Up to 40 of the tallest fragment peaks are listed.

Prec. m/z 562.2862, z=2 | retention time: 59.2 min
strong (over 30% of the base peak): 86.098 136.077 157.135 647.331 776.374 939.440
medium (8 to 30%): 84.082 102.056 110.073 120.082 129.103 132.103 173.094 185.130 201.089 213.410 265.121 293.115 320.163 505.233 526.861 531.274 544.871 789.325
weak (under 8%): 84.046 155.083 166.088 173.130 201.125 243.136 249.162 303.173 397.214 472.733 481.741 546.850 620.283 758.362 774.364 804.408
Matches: {"ALYEGRNPGF": "99%"}
PTMs: none
Molecular formula: C51H74N14O15
Calculated monoisotopic mass: 1122.5458 Da
Precursor mass error: +10.7 ppm
Backbone bonds with an ion: 5 of 9
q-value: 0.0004
Organism: Homo sapiens
Assignments: [(84.046, "E-H2O immonium"), (86.098, "L/I immonium"), (102.056, "E immonium"), (120.082, "F immonium"), (136.077, "Y immonium"), (155.083, "internal PG"), (157.135, "a2"), (166.088, "y1"), (185.130, "b2"), (265.121, "internal YE-CO"), (293.115, "internal YE"), (320.163, "y3"), (647.331, "y6"), (758.362, "y7-H2O"), (776.374, "y7"), (804.408, "b7"), (939.440, "y8")]

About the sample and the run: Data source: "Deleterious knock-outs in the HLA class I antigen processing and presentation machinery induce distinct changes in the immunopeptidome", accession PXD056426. The sample was obtained from Homo sapiens. The sample: strain: HAP1; material: cultured cells; extract: HLA class I immunopeptides (W6/32 immunoprecipitation). Digestion protocol: none (no protease). The peptide ions were fragmented by HCD; the mass spectrometer was Q Exactive HF.